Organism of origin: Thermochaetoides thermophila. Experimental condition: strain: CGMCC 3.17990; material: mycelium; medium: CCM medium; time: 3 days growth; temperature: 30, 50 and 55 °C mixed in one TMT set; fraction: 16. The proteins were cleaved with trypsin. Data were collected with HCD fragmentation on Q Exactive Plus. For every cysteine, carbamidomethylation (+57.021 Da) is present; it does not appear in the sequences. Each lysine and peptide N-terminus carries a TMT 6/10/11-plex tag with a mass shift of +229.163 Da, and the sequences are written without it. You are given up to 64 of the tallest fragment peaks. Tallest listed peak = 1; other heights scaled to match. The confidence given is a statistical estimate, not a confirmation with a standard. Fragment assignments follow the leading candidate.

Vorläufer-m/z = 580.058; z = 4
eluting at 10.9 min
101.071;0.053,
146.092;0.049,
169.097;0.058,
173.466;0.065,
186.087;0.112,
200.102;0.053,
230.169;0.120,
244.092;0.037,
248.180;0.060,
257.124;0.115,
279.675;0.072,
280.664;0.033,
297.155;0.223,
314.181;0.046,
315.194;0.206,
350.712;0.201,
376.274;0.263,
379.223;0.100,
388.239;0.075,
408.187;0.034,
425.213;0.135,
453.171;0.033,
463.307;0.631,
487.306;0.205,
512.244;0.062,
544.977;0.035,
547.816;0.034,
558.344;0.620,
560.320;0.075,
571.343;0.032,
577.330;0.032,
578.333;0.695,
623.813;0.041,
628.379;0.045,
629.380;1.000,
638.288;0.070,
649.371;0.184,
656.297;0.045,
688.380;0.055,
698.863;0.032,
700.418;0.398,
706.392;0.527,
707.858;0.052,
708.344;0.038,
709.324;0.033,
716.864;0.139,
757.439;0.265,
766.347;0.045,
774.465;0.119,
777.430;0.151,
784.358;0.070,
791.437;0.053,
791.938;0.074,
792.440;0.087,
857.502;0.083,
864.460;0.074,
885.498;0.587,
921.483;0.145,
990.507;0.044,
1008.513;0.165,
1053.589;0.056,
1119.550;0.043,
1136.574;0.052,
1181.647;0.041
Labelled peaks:
376.274 → y1 +K
463.307 → y2 +S
578.333 → y3 +D
649.371 → y4 +A
706.392 → y5 +G
777.430 → y6 +A
864.460 → y7 +S
921.483 → y8 +G
1008.513 → y9 +S
1136.574 → y10 +Q
716.864 → y13 2+ +PAQ
388.239 → b2 +SA
487.306 → b3 +V
558.344 → b4 +A
629.380 → b5 +A
700.418 → b6 +A
757.439 → b7 +G
885.498 → b8 +Q
1053.589 → b10 +PA
1181.647 → b11 +Q
560.320 → y3-H2O
280.664 → y3-H2O 2+
688.380 → y5-H2O
990.507 → y9-H2O
1119.550 → y10-NH3
623.813 → y11-H2O 2+
707.858 → y13-H2O 2+
708.344 → y13-NH3 2+
857.502 → a8
169.097 → int(PA)
186.087 → int(GQ)
200.102 → int(AQ)
244.092 → int(GAD)
257.124 → int(QQ)
297.155 → int(QPA)
425.213 → int(QPAQ)
512.244 → int(PAQQS)
101.071 → Q immonium
230.169 → whole tag
Sequence: SAVAAAGQPAQQSGSAGADSK - 99%
Mods: only the fixed ones; Formula: C90[13C]8H163N27[15N]2O35; Theoretical neutral mass: 2316.2075 Da; Backbone bonds with an ion: 18 of 20; Protein: Translation initiation factor eIF2B subunit delta (CTHT_0028980, G0S811); Position in protein: 69-89; Species: Chaetomium thermophilum; Observed mass: 2316.203 Da